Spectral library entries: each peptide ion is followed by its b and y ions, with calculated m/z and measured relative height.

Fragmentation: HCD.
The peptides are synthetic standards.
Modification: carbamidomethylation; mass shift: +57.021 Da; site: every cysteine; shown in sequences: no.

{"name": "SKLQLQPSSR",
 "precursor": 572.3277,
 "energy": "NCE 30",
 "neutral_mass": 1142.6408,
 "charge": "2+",
 "peak_list": [
  {"mz": 175.119, "relInt": 90, "assignment": "y1"},
  {"mz": 216.134, "relInt": 550, "assignment": "b2"},
  {"mz": 329.218, "relInt": 260, "assignment": "b3"},
  {"mz": 349.183, "relInt": 20, "assignment": "y3"},
  {"mz": 398.240, "relInt": 20, "assignment": "b7 2+"},
  {"mz": 446.236, "relInt": 710, "assignment": "y4"},
  {"mz": 457.277, "relInt": 100, "assignment": "b4"},
  {"mz": 464.764, "relInt": 40, "assignment": "y8 2+"},
  {"mz": 528.812, "relInt": 170, "assignment": "y9 2+"},
  {"mz": 570.361, "relInt": 90, "assignment": "b5"},
  {"mz": 574.294, "relInt": 450, "assignment": "y5"},
  {"mz": 687.378, "relInt": 630, "assignment": "y6"},
  {"mz": 698.420, "relInt": 100, "assignment": "b6"},
  {"mz": 815.437, "relInt": 750, "assignment": "y7"},
  {"mz": 928.521, "relInt": 1000, "assignment": "y8"}
]}

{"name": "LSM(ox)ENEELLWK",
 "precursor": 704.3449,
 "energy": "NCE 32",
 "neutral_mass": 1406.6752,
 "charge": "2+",
 "peak_list": [
  {"mz": 147.113, "relInt": 540, "assignment": "y1"},
  {"mz": 201.123, "relInt": 250, "assignment": "b2"},
  {"mz": 333.192, "relInt": 1000, "assignment": "y2"},
  {"mz": 348.159, "relInt": 60, "assignment": "b3"},
  {"mz": 446.276, "relInt": 420, "assignment": "y3"},
  {"mz": 477.201, "relInt": 50, "assignment": "b4"},
  {"mz": 559.360, "relInt": 250, "assignment": "y4"},
  {"mz": 591.244, "relInt": 20, "assignment": "b5"},
  {"mz": 604.287, "relInt": 150, "assignment": "y9 2+"},
  {"mz": 647.803, "relInt": 90, "assignment": "y10 2+"},
  {"mz": 688.403, "relInt": 220, "assignment": "y5"},
  {"mz": 720.287, "relInt": 30, "assignment": "b6"},
  {"mz": 817.445, "relInt": 210, "assignment": "y6"},
  {"mz": 849.329, "relInt": 50, "assignment": "b7"},
  {"mz": 931.488, "relInt": 510, "assignment": "y7"},
  {"mz": 962.414, "relInt": 70, "assignment": "b8"},
  {"mz": 1060.531, "relInt": 560, "assignment": "y8"},
  {"mz": 1075.498, "relInt": 40, "assignment": "b9"},
  {"mz": 1207.566, "relInt": 150, "assignment": "y9"},
  {"mz": 1294.598, "relInt": 160, "assignment": "y10"}
]}

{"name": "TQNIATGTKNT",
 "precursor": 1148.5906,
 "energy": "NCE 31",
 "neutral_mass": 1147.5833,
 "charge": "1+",
 "peak_list": [
  {"mz": 230.114, "relInt": 620, "assignment": "b2"},
  {"mz": 344.156, "relInt": 950, "assignment": "b3"},
  {"mz": 362.203, "relInt": 330, "assignment": "y3"},
  {"mz": 457.241, "relInt": 760, "assignment": "b4"},
  {"mz": 520.273, "relInt": 540, "assignment": "y5"},
  {"mz": 621.320, "relInt": 870, "assignment": "y6"},
  {"mz": 692.357, "relInt": 1000, "assignment": "y7"},
  {"mz": 805.441, "relInt": 220, "assignment": "y8"},
  {"mz": 915.489, "relInt": 250, "assignment": "b9"},
  {"mz": 919.484, "relInt": 330, "assignment": "y9"},
  {"mz": 1029.532, "relInt": 480, "assignment": "b10"}
]}

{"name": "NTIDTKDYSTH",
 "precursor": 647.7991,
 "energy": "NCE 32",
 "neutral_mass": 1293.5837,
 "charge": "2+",
 "peak_list": [
  {"mz": 156.077, "relInt": 940, "assignment": "y1"},
  {"mz": 216.098, "relInt": 680, "assignment": "b2"},
  {"mz": 257.124, "relInt": 180, "assignment": "y2"},
  {"mz": 344.156, "relInt": 140, "assignment": "y3"},
  {"mz": 426.198, "relInt": 180, "assignment": "y7 2+"},
  {"mz": 483.712, "relInt": 110, "assignment": "y8 2+"},
  {"mz": 507.220, "relInt": 300, "assignment": "y4"},
  {"mz": 540.254, "relInt": 370, "assignment": "y9 2+"},
  {"mz": 590.778, "relInt": 170, "assignment": "y10 2+"},
  {"mz": 622.247, "relInt": 350, "assignment": "y5"},
  {"mz": 750.342, "relInt": 240, "assignment": "y6"},
  {"mz": 851.389, "relInt": 370, "assignment": "y7"},
  {"mz": 966.416, "relInt": 1000, "assignment": "y8"},
  {"mz": 1079.500, "relInt": 380, "assignment": "y9"}
]}

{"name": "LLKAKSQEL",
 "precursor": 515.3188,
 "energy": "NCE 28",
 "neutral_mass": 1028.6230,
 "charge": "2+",
 "peak_list": [
  {"mz": 132.102, "relInt": 70, "assignment": "y1"},
  {"mz": 227.175, "relInt": 230, "assignment": "b2"},
  {"mz": 261.145, "relInt": 50, "assignment": "y2"},
  {"mz": 355.270, "relInt": 40, "assignment": "b3"},
  {"mz": 385.250, "relInt": 40, "assignment": "b7 2+"},
  {"mz": 402.235, "relInt": 800, "assignment": "y7 2+"},
  {"mz": 426.307, "relInt": 80, "assignment": "b4"},
  {"mz": 449.771, "relInt": 250, "assignment": "b8 2+"},
  {"mz": 458.777, "relInt": 450, "assignment": "y8 2+"},
  {"mz": 476.235, "relInt": 50, "assignment": "y4"},
  {"mz": 554.402, "relInt": 50, "assignment": "b5"},
  {"mz": 604.330, "relInt": 120, "assignment": "y5"},
  {"mz": 675.367, "relInt": 550, "assignment": "y6"},
  {"mz": 769.493, "relInt": 60, "assignment": "b7"},
  {"mz": 803.462, "relInt": 1000, "assignment": "y7"},
  {"mz": 898.536, "relInt": 40, "assignment": "b8"},
  {"mz": 916.546, "relInt": 130, "assignment": "y8"}
]}

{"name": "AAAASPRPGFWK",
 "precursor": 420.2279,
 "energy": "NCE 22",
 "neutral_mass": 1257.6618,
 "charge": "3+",
 "peak_list": [
  {"mz": 143.081, "relInt": 170, "assignment": "b2"},
  {"mz": 147.113, "relInt": 20, "assignment": "y1"},
  {"mz": 214.119, "relInt": 30, "assignment": "b3"},
  {"mz": 444.248, "relInt": 50, "assignment": "y7 2+"},
  {"mz": 487.764, "relInt": 130, "assignment": "y8 2+"},
  {"mz": 523.283, "relInt": 230, "assignment": "y9 2+"},
  {"mz": 558.801, "relInt": 1000, "assignment": "y10 2+"},
  {"mz": 594.320, "relInt": 240, "assignment": "y11 2+"}
]}

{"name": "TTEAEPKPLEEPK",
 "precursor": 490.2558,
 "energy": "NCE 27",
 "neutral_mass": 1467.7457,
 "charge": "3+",
 "peak_list": [
  {"mz": 147.113, "relInt": 20, "assignment": "y1"},
  {"mz": 203.103, "relInt": 240, "assignment": "b2"},
  {"mz": 244.166, "relInt": 290, "assignment": "y2"},
  {"mz": 332.145, "relInt": 20, "assignment": "b3"},
  {"mz": 356.697, "relInt": 110, "assignment": "y6 2+"},
  {"mz": 373.208, "relInt": 20, "assignment": "y3"},
  {"mz": 403.182, "relInt": 20, "assignment": "b4"},
  {"mz": 420.745, "relInt": 10, "assignment": "y7 2+"},
  {"mz": 469.271, "relInt": 300, "assignment": "y8 2+"},
  {"mz": 484.258, "relInt": 130, "assignment": "b9 2+"},
  {"mz": 502.251, "relInt": 20, "assignment": "y4"},
  {"mz": 532.225, "relInt": 20, "assignment": "b5"},
  {"mz": 533.793, "relInt": 20, "assignment": "y9 2+"},
  {"mz": 569.311, "relInt": 290, "assignment": "y10 2+"},
  {"mz": 615.335, "relInt": 20, "assignment": "y5"},
  {"mz": 633.832, "relInt": 1000, "assignment": "y11 2+"},
  {"mz": 684.356, "relInt": 460, "assignment": "y12 2+"},
  {"mz": 712.388, "relInt": 330, "assignment": "y6"},
  {"mz": 840.483, "relInt": 10, "assignment": "y7"},
  {"mz": 937.535, "relInt": 150, "assignment": "y8"}
]}

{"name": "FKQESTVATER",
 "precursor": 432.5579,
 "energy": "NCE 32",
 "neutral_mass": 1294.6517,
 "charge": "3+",
 "peak_list": [
  {"mz": 175.119, "relInt": 180, "assignment": "y1"},
  {"mz": 203.108, "relInt": 20, "assignment": "y3 2+"},
  {"mz": 238.627, "relInt": 20, "assignment": "y4 2+"},
  {"mz": 267.140, "relInt": 10, "assignment": "b4 2+"},
  {"mz": 276.171, "relInt": 50, "assignment": "b2"},
  {"mz": 304.162, "relInt": 80, "assignment": "y2"},
  {"mz": 310.656, "relInt": 10, "assignment": "b5 2+"},
  {"mz": 361.179, "relInt": 30, "assignment": "b6 2+"},
  {"mz": 404.229, "relInt": 40, "assignment": "b3"},
  {"mz": 405.209, "relInt": 360, "assignment": "y3"},
  {"mz": 476.246, "relInt": 1000, "assignment": "y4"},
  {"mz": 533.272, "relInt": 30, "assignment": "b4"},
  {"mz": 575.315, "relInt": 220, "assignment": "y5"},
  {"mz": 620.304, "relInt": 20, "assignment": "b5"},
  {"mz": 676.362, "relInt": 50, "assignment": "y6"},
  {"mz": 721.352, "relInt": 50, "assignment": "b6"}
]}

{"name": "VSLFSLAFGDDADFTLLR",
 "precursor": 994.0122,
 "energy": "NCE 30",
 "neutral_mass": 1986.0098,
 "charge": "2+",
 "peak_list": [
  {"mz": 175.119, "relInt": 280, "assignment": "y1"},
  {"mz": 187.108, "relInt": 110, "assignment": "b2"},
  {"mz": 288.203, "relInt": 90, "assignment": "y2"},
  {"mz": 300.192, "relInt": 130, "assignment": "b3"},
  {"mz": 401.287, "relInt": 80, "assignment": "y3"},
  {"mz": 447.260, "relInt": 50, "assignment": "b4"},
  {"mz": 502.335, "relInt": 90, "assignment": "y4"},
  {"mz": 534.292, "relInt": 40, "assignment": "b5"},
  {"mz": 635.309, "relInt": 10, "assignment": "y11 2+"},
  {"mz": 647.376, "relInt": 40, "assignment": "b6"},
  {"mz": 649.403, "relInt": 670, "assignment": "y5"},
  {"mz": 718.413, "relInt": 40, "assignment": "b7"},
  {"mz": 764.430, "relInt": 90, "assignment": "y6"},
  {"mz": 835.467, "relInt": 440, "assignment": "y7"},
  {"mz": 950.494, "relInt": 360, "assignment": "y8"},
  {"mz": 1065.521, "relInt": 180, "assignment": "y9"},
  {"mz": 1122.543, "relInt": 1000, "assignment": "y10"},
  {"mz": 1269.611, "relInt": 910, "assignment": "y11"},
  {"mz": 1340.648, "relInt": 760, "assignment": "y12"},
  {"mz": 1453.732, "relInt": 180, "assignment": "y13"},
  {"mz": 1540.764, "relInt": 240, "assignment": "y14"},
  {"mz": 1687.833, "relInt": 30, "assignment": "y15"}
]}

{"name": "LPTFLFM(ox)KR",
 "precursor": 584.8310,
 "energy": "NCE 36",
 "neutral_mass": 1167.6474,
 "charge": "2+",
 "peak_list": [
  {"mz": 175.119, "relInt": 435, "assignment": "y1"},
  {"mz": 211.144, "relInt": 304, "assignment": "b2"},
  {"mz": 299.163, "relInt": 14, "assignment": "y4 2+"},
  {"mz": 303.214, "relInt": 116, "assignment": "y2"},
  {"mz": 312.192, "relInt": 145, "assignment": "b3"},
  {"mz": 355.705, "relInt": 87, "assignment": "y5 2+"},
  {"mz": 429.239, "relInt": 261, "assignment": "y6 2+"},
  {"mz": 450.249, "relInt": 159, "assignment": "y3"},
  {"mz": 459.260, "relInt": 174, "assignment": "b4"},
  {"mz": 479.763, "relInt": 304, "assignment": "y7 2+"},
  {"mz": 528.289, "relInt": 942, "assignment": "y8 2+"},
  {"mz": 597.318, "relInt": 812, "assignment": "y4"},
  {"mz": 710.402, "relInt": 783, "assignment": "y5"},
  {"mz": 857.470, "relInt": 884, "assignment": "y6"},
  {"mz": 958.518, "relInt": 1000, "assignment": "y7"},
  {"mz": 1055.571, "relInt": 174, "assignment": "y8"}
]}

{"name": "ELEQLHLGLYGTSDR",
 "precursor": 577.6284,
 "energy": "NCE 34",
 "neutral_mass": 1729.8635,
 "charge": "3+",
 "peak_list": [
  {"mz": 175.119, "relInt": 253, "assignment": "y1"},
  {"mz": 239.616, "relInt": 13, "assignment": "y4 2+"},
  {"mz": 243.134, "relInt": 67, "assignment": "b2"},
  {"mz": 290.146, "relInt": 27, "assignment": "y2"},
  {"mz": 349.659, "relInt": 27, "assignment": "y6 2+"},
  {"mz": 377.178, "relInt": 187, "assignment": "y3"},
  {"mz": 478.226, "relInt": 187, "assignment": "y4"},
  {"mz": 535.247, "relInt": 1000, "assignment": "y5"},
  {"mz": 559.783, "relInt": 213, "assignment": "y10 2+"},
  {"mz": 598.819, "relInt": 13, "assignment": "b10 2+"},
  {"mz": 616.325, "relInt": 53, "assignment": "y11 2+"},
  {"mz": 698.310, "relInt": 480, "assignment": "y6"},
  {"mz": 744.876, "relInt": 107, "assignment": "y13 2+"},
  {"mz": 750.378, "relInt": 13, "assignment": "b6"},
  {"mz": 811.394, "relInt": 67, "assignment": "y7"},
  {"mz": 868.416, "relInt": 467, "assignment": "y8"},
  {"mz": 920.484, "relInt": 27, "assignment": "b8"},
  {"mz": 981.500, "relInt": 293, "assignment": "y9"},
  {"mz": 1118.559, "relInt": 80, "assignment": "y10"},
  {"mz": 1231.643, "relInt": 27, "assignment": "y11"}
]}

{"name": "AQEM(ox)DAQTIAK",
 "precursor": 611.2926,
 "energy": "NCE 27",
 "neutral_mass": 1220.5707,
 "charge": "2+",
 "peak_list": [
  {"mz": 147.113, "relInt": 130, "assignment": "y1"},
  {"mz": 200.103, "relInt": 900, "assignment": "b2"},
  {"mz": 218.150, "relInt": 360, "assignment": "y2"},
  {"mz": 329.146, "relInt": 200, "assignment": "b3"},
  {"mz": 331.234, "relInt": 100, "assignment": "y3"},
  {"mz": 432.282, "relInt": 240, "assignment": "y4"},
  {"mz": 447.223, "relInt": 30, "assignment": "y8 2+"},
  {"mz": 476.181, "relInt": 60, "assignment": "b4"},
  {"mz": 511.745, "relInt": 170, "assignment": "y9 2+"},
  {"mz": 560.340, "relInt": 140, "assignment": "y5"},
  {"mz": 575.774, "relInt": 150, "assignment": "y10 2+"},
  {"mz": 591.208, "relInt": 60, "assignment": "b5"},
  {"mz": 631.377, "relInt": 170, "assignment": "y6"},
  {"mz": 662.245, "relInt": 30, "assignment": "b6"},
  {"mz": 746.404, "relInt": 320, "assignment": "y7"},
  {"mz": 790.304, "relInt": 40, "assignment": "b7"},
  {"mz": 891.351, "relInt": 30, "assignment": "b8"},
  {"mz": 893.440, "relInt": 330, "assignment": "y8"},
  {"mz": 1022.482, "relInt": 1000, "assignment": "y9"},
  {"mz": 1075.472, "relInt": 10, "assignment": "b10"}
]}

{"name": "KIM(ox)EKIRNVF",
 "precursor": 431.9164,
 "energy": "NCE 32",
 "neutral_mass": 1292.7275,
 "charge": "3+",
 "peak_list": [
  {"mz": 166.086, "relInt": 1000, "assignment": "y1"},
  {"mz": 242.186, "relInt": 30, "assignment": "b2"},
  {"mz": 265.155, "relInt": 50, "assignment": "y2"},
  {"mz": 380.225, "relInt": 30, "assignment": "b6 2+"},
  {"mz": 388.742, "relInt": 90, "assignment": "y6 2+"},
  {"mz": 458.276, "relInt": 30, "assignment": "b7 2+"},
  {"mz": 515.297, "relInt": 380, "assignment": "b8 2+"},
  {"mz": 518.264, "relInt": 90, "assignment": "b4"},
  {"mz": 526.781, "relInt": 330, "assignment": "y8 2+"},
  {"mz": 535.299, "relInt": 420, "assignment": "y4"},
  {"mz": 564.832, "relInt": 200, "assignment": "b9 2+"},
  {"mz": 583.324, "relInt": 430, "assignment": "y9 2+"},
  {"mz": 646.359, "relInt": 50, "assignment": "b5"},
  {"mz": 648.383, "relInt": 540, "assignment": "y5"},
  {"mz": 776.478, "relInt": 180, "assignment": "y6"},
  {"mz": 905.520, "relInt": 260, "assignment": "y7"}
]}